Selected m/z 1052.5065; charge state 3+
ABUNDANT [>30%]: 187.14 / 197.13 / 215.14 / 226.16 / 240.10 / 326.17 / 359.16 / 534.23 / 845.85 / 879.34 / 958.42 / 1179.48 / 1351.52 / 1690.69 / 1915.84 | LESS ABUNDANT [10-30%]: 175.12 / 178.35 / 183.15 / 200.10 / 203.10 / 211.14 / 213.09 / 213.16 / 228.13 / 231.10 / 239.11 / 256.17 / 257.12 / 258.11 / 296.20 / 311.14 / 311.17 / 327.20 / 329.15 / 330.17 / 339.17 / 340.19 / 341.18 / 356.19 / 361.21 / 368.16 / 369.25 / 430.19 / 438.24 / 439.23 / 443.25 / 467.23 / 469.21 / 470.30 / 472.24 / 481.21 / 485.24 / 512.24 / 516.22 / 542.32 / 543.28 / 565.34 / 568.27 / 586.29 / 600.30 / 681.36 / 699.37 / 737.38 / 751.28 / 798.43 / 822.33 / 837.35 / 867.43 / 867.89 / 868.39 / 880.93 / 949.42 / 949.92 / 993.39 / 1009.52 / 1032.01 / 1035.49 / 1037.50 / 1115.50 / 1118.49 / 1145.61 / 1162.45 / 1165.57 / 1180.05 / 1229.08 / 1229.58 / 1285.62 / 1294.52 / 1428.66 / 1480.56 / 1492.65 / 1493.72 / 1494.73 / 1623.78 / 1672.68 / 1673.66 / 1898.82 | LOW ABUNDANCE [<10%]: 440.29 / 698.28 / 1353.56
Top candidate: ITEQAGVVLTLDPKPIEGDWNGAGC[+57.0215]HTNY 99%
Mods: carbamidomethylation on C25
Formula: C138H211N37O46S
Calculated monoisotopic mass: 3154.5030 Da
Precursor error: -1.7 ppm
Bond coverage: 16 of 28
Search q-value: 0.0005
Measured neutral mass: 3154.498 Da
Assignments:
ion	m/z
int PI-CO	183.15
a2+	187.14
b2-H2O+	197.13
int QA	200.10
int TE-CO	203.10
int PI	211.14
int DP	213.09
int VL	213.16
b2+	215.14
int PK	226.16
int AGV	228.13
int TE	231.10
int HT	239.11
int EQ-H2O	240.10
int GVV	256.17
int QAG	257.12
int EQ	258.11
int EQA-H2O	311.14
b3-H2O+	326.17
int AGVV	327.20
int EQA	329.15
int TLD	330.17
int PIE	340.19
int DPK	341.18
int QAGV	356.19
int TEQ	359.16
int GVVL	369.25
int TEQA	430.19
int DPKP	438.24
int LTLD	443.25
b4+	472.24
int PIEGD	512.24
y4-H2O+	516.22
y4+	534.23
b5+	543.28
b6+	600.30
b7-H2O+	681.36
b7+	699.37
y6+	751.28
b8+	798.43
y7+	822.33
y15-NH3++	837.35
y15++	845.85
y8+	879.34
y17-H2O++	949.42
y17-NH3++	949.92
y17++	958.42
y9+	993.39
y10-NH3+	1162.45
y10+	1179.48
y22++	1229.08
y22++ isotope	1229.58
y12+	1351.52
y13+	1480.56
y15-H2O+	1672.68
y15-NH3+	1673.66
y15+	1690.69
y17-NH3+	1898.82
y17+	1915.84

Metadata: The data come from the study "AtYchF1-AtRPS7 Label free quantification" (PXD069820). Sampled organism(s): Arabidopsis thaliana. Conditions of this sample: material: whole seedlings; time: 11 days old. Digested with trypsin. These are HCD spectra acquired on Orbitrap Fusion Lumos.